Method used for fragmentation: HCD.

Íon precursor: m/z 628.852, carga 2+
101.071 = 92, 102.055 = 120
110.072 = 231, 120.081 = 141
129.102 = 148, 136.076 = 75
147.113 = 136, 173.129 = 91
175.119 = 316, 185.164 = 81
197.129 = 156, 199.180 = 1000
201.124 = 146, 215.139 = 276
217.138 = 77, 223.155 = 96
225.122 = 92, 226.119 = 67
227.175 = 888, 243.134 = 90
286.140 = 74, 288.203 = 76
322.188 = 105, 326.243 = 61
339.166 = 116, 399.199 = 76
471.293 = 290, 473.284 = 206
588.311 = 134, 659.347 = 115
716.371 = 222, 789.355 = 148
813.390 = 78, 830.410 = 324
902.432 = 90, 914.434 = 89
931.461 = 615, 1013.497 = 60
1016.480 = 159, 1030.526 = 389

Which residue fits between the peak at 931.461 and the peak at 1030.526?
The residue mass of valine (V) is 99.068, which matches the gap of 99.065.

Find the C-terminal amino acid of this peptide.
Arginine, symbol R.

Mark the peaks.
175.119	y1 +R
288.203	y2 +L
473.284	y4 +NA
588.311	y5 +D
659.347	y6 +A
716.371	y7 +G
830.410	y8 +N
931.461	y9 +T
1030.526	y10 +V
227.175	b2 +LL
326.243	b3 +V
813.390	y8-NH3
914.434	y9-NH3
1013.497	y10-NH3
199.180	a2
173.129	internal-VT-CO
201.124	internal-VT

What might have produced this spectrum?
LLVTNGADNALR
Probability: 99%
Probable second peptide in the scan: ELNLDQFHDK, charge 2, m/z 629.81; its peaks: y1 147.113, b2 243.134, y3 399.199, y6 789.355, y7 902.432, y8 1016.480